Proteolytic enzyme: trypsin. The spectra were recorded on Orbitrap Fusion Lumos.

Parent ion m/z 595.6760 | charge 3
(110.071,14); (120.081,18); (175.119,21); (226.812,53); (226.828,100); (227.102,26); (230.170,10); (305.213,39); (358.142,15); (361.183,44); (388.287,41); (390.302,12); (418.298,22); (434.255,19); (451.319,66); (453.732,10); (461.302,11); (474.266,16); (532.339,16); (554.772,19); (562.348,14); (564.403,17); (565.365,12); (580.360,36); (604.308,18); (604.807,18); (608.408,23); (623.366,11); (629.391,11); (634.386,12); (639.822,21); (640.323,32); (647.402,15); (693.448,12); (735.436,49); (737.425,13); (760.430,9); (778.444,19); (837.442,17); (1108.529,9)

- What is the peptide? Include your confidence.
  (ac)-M(ox)LK(tmtpro)PEMIEK(tmtpro)
Assignment confidence: 0.95

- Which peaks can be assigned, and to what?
  451.32: y1, 580.36: y2, 693.45: y3, 735.44: b3, 562.35: y2-H2O, 305.21: intact tag